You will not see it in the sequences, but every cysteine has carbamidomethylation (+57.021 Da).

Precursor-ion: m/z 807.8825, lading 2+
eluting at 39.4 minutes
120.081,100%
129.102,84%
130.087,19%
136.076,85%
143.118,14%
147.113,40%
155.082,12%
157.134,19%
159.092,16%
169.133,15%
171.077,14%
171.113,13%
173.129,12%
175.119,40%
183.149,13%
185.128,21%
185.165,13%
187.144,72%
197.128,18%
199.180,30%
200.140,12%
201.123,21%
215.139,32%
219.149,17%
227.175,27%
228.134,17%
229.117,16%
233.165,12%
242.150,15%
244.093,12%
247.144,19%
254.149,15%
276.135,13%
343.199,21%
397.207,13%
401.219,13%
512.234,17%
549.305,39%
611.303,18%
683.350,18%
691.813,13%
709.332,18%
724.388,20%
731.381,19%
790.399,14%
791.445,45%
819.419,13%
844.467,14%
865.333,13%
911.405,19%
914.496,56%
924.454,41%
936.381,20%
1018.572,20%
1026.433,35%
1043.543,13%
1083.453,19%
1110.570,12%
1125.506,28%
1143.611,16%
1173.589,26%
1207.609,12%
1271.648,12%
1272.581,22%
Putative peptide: GLTFLFASGDNGAGCK
Match confidence: 0.90
Chemical formula: C70H107N19O23S
Monoisotopic mass: 1613.7508 Da
Error: -0.2 ppm
Intensity explained: 22%
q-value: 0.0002
Order taken from the database: G1-L2, T3-L5, A7-C15
Ion assignments:
120.081,100% [imm. F]
129.102,84% [y1-H2O]
130.087,19% [y1-NH3]
136.076,85% [?]
143.118,14% [a2]
147.113,40% [y1]
155.082,12% [?]
157.134,19% [?]
159.092,16% [?]
169.133,15% [?]
171.077,14% [?]
171.113,13% [b2]
173.129,12% [?]
175.119,40% [?]
183.149,13% [?]
185.128,21% [?]
185.165,13% [?]
187.144,72% [?]
197.128,18% [?]
199.180,30% [?]
200.140,12% [?]
201.123,21% [?]
215.139,32% [?]
219.149,17% [?]
227.175,27% [?]
228.134,17% [?]
229.117,16% [?]
233.165,12% [?]
242.150,15% [?]
244.093,12% [?]
247.144,19% [?]
254.149,15% [b3-H2O]
276.135,13% [?]
343.199,21% [?]
397.207,13% [?]
401.219,13% [b4-H2O]
512.234,17% [?]
549.305,39% [?]
611.303,18% [?]
683.350,18% [?]
691.813,13% [?]
709.332,18% [?]
724.388,20% [?]
731.381,19% [?]
790.399,14% [?]
791.445,45% [?]
819.419,13% [?]
844.467,14% [?]
865.333,13% [?]
911.405,19% [?]
914.496,56% [?]
924.454,41% [?]
936.381,20% [y10]
1018.572,20% [?]
1026.433,35% [?]
1043.543,13% [?]
1083.453,19% [y11]
1110.570,12% [?]
1125.506,28% [?]
1143.611,16% [?]
1173.589,26% [?]
1207.609,12% [?]
1271.648,12% [?]
1272.581,22% [?]

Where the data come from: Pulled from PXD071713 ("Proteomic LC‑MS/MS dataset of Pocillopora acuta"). Taxonomy: Pocillopora acuta. Recorded for this sample: material: whole larvae (pool of 10); time: stage 4 settler. Digest: trypsin. Spectra were acquired by HCD fragmentation; the instrument was Q Exactive HF.